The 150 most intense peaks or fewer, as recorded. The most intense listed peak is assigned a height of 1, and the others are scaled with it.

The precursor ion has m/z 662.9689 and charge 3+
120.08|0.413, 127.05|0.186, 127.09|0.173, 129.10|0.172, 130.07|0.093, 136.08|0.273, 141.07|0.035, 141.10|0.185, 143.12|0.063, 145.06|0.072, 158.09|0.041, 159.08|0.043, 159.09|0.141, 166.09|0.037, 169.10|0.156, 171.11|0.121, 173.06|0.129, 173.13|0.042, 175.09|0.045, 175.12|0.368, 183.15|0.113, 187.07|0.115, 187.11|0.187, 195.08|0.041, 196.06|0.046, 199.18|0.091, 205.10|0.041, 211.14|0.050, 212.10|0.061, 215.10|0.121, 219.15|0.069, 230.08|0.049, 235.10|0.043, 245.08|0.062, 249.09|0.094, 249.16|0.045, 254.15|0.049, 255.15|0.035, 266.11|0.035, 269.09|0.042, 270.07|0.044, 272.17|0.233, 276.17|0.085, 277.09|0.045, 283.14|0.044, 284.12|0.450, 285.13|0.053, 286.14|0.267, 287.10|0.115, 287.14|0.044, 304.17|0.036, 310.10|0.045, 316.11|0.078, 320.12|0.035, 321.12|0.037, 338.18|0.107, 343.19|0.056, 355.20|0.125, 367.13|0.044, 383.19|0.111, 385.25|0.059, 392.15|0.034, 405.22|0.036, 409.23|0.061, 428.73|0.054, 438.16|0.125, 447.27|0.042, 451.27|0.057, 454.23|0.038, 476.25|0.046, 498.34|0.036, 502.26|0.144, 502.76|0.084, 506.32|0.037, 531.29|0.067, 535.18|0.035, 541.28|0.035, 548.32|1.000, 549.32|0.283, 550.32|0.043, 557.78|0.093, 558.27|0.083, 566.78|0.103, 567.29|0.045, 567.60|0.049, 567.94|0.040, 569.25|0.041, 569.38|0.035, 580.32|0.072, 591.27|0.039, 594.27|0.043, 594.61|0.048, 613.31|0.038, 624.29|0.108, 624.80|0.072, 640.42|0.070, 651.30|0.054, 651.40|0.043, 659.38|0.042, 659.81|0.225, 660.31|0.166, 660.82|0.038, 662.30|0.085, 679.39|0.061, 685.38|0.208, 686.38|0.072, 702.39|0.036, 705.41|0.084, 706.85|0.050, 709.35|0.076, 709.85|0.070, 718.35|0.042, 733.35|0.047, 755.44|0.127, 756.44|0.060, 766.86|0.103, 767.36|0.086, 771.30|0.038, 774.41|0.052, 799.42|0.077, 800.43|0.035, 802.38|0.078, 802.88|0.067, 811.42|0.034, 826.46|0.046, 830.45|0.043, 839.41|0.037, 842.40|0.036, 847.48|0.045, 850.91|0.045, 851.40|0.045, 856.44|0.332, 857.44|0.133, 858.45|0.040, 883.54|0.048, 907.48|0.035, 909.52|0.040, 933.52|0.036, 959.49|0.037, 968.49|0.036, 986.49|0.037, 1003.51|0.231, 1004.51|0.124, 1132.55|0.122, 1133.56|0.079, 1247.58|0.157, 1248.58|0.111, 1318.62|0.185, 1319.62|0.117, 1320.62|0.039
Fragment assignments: 175.12 = y_1 +R | 338.18 = y_2 +Y | 451.27 = y_3 +L | 548.32 = y_4 +P | 685.38 = y_5 +H | 343.19 = y_5^2+ | 799.42 = y_6 +N | 856.44 = y_7 +G | 428.73 = y_7^2+ | 1003.51 = y_8 +F | 502.26 = y_8^2+ | 1132.55 = y_9 +E | 566.78 = y_9^2+ | 1247.58 = y_10 +D | 624.29 = y_10^2+ | 1318.62 = y_11 +A | 659.81 = y_11^2+ | 709.35 = y_12^2+ +V | 766.86 = y_13^2+ +D | 802.38 = y_14^2+ +A | 850.91 = y_15^2+ +P | 567.60 = y_15^3+ | 173.06 = b_2 +GD | 287.10 = b_3 +N | 158.09 = y_1-NH3 | 531.29 = y_4-NH3 | 839.41 = y_7-NH3 | 986.49 = y_8-NH3 | 557.78 = y_9-H2O^2+ | 651.30 = y_11-NH3^2+ | 842.40 = y_15-NH3^2+ | 269.09 = b_3-H2O | 270.07 = b_3-NH3 | 367.13 = b_4-NH3 | 438.16 = b_5-NH3 | 145.06 = a_2 | 141.10 = internal-PA-CO | 143.12 = internal-VA-CO | 159.08 = internal-AD-CO | 169.10 = internal-PA | 171.11 = internal-VA | 183.15 = internal-PL-CO | 187.07 = internal-AD | 187.11 = internal-DV-CO | 205.10 = internal-FG | 211.14 = internal-PL | 212.10 = internal-NP | 215.10 = internal-DV | 230.08 = internal-DN | 245.08 = internal-DE | 283.14 = internal-NPA | 284.12 = internal-PAD | 286.14 = internal-ADV | 316.11 = internal-ADE | 383.19 = internal-PADV | 454.23 = internal-PADVA | 120.08 = immonium F | 136.08 = immonium Y | 285.13 = internal-PAD isotope | 287.14 = internal-ADV isotope | 502.76 = y_8^2+ isotope | 549.32 = y_4 isotope | 550.32 = y_4 2nd isotope | 567.94 = y_15^3+ isotope | 624.80 = y_10^2+ isotope | 660.31 = y_11^2+ isotope | 660.82 = y_11^2+ 2nd isotope | 686.38 = y_5 isotope | 709.85 = y_12^2+ isotope | 767.36 = y_13^2+ isotope | 800.43 = y_6 isotope | 802.88 = y_14^2+ isotope | 851.40 = y_15^2+ isotope | 857.44 = y_7 isotope | 858.45 = y_7 2nd isotope | 1004.51 = y_8 isotope | 1133.56 = y_9 isotope | 1248.58 = y_10 isotope | 1319.62 = y_11 isotope | 1320.62 = y_11 2nd isotope
Best match: GDNPADVADEFGNHPLYR
Certainty: almost certain
Modifications: none; Calculated mass: 1985.8868 Da; Mass error: -1.0 ppm; Explained intensity: 70%; Bonds covered: 16 of 17; Protein: Eukaryotic translation initiation factor 3 subunit L (PTSG_10220, F2UQN3); Residues: 210-227; Measured neutral mass: 1985.885 Da

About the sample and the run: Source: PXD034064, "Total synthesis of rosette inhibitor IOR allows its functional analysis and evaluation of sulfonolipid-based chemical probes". The protease used was trypsin.